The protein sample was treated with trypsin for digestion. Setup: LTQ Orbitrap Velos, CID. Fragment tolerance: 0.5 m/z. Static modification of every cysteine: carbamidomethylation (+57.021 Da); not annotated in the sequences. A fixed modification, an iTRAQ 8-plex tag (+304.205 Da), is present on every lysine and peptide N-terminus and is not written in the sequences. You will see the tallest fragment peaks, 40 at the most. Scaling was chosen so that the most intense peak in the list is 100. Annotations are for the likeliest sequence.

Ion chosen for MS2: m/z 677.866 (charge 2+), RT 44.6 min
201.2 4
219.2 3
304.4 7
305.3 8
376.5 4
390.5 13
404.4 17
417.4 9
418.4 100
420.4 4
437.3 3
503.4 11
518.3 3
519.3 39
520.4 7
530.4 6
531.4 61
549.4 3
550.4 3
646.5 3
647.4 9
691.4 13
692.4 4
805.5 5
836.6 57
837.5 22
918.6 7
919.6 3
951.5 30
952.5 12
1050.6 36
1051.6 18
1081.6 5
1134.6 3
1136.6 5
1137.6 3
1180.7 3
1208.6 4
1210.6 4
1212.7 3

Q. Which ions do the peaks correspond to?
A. 437.3 is y3 | 390.5 is y6^2 | 836.6 is y7 | 951.5 is y8 | 404.4 is b1 | 519.3 is b2 | 691.4 is b4 | 805.5 is b5 | 918.6 is b6 | 1081.6 is b7 | 1180.7 is b8 | 420.4 is y3-NH3 | 646.5 is y5-H2O | 647.4 is y5-NH3 | 520.4 is b2+i | 692.4 is b4+i | 837.5 is y7+i | 919.6 is b6+i | 952.5 is y8+i

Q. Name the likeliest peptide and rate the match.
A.
#1 VDGDNIYVR	0.99

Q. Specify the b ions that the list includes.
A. b1, b2, b4, b5, b6, b7 and b8.

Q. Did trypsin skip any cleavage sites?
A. None present.